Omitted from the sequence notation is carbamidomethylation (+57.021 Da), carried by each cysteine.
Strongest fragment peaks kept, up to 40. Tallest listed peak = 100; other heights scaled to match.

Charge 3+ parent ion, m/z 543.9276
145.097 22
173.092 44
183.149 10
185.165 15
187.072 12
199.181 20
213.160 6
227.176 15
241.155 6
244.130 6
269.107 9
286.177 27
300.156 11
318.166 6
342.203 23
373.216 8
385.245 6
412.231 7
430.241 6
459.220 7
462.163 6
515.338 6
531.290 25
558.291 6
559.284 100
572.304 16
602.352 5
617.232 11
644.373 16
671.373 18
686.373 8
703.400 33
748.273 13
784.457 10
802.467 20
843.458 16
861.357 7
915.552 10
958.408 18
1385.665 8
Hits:
#1 RSVSELPIMHQDW(+31.99), fairly high
PTMs: dioxidation on W13 | Molecular formula: C70H108N20O23S | Theoretical neutral mass: 1628.7617 Da | Error: -0.4 ppm | Share of listed intensity explained: 31% | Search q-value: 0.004 | Stretches of unproven order: R1-S4, H10-W13
Assigned peaks:
145.097 22 ?
173.092 44 ?
183.149 10 ?
185.165 15 ?
187.072 12 ?
199.181 20 ?
213.160 6 ?
227.176 15 ?
241.155 6 ?
244.130 6 ?
269.107 9 ?
286.177 27 ?
300.156 11 ?
318.166 6 ?
342.203 23 ?
373.216 8 ?
385.245 6 ?
412.231 7 b4-H2O
430.241 6 b4
459.220 7 ?
462.163 6 y3-H2O
515.338 6 ?
531.290 25 a5
558.291 6 ?
559.284 100 b5
572.304 16 ?
602.352 5 ?
617.232 11 y4
644.373 16 ?
671.373 18 ?
686.373 8 ?
703.400 33 ?
748.273 13 y5
784.457 10 ?
802.467 20 ?
843.458 16 ?
861.357 7 y6
915.552 10 ?
958.408 18 y7
1385.665 8 ?

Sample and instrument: The origin of the sample is Caenorhabditis elegans. Sample details: strain: syp-4::ha(ie29); gfp::cosa-1(meIs8); genotype: HA-tagged SYP-4, GFP-tagged COSA-1; material: meiotic nuclei from germline; time: young adult (48 hours after L1); medium: peptone-enriched nematode growth medium with E. coli OP50; treatment: bait: anti-HA antibody (SYP-4::HA); extract: anti-HA immunoprecipitation, in-gel digestion. The protease used was chymotrypsin.